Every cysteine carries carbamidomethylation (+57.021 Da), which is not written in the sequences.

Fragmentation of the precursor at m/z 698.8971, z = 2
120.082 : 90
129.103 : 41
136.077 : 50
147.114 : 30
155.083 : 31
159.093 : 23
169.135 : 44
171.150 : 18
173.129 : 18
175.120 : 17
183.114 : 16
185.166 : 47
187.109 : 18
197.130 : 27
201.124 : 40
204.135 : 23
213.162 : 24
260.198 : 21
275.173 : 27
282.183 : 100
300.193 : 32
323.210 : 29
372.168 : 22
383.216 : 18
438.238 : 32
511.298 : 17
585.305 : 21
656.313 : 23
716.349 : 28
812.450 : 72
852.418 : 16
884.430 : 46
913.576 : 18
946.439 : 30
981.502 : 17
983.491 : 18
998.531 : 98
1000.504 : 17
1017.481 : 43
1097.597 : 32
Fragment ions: y_1 +K (147.114), y_2 +L (260.198), y_4 +NH (511.298), y_7 +GMI (812.450), y_8 +W (998.531), y_9 +V (1097.597), b_2 +LS (201.124), b_3 +V (300.193), y_1-H2O (129.103), y_8-NH3 (981.502), b_2-H2O (183.114), b_3-H2O (282.183), a_2 (173.129), SV internal (187.109), immonium W (159.093)
Call: LSVVWGMINHLK (99%)
Chemical formula: C65H105N17O15S
Precursor error: +7.1 ppm
Bonds covered: 7 of 11
Neutral mass: 1395.780 Da
Order taken from the database: L1-S2, G6-I8, N9-H10

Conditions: Source organism: Arabidopsis thaliana. Sample conditions: strain: Col-0; genotype: wild type; material: seedlings (cotyledons); treatment: lincomycin; time: 6 days after sowing; extract: soluble protein fraction. Peptides were produced with trypsin as the protease. The measurements were made on Q Exactive.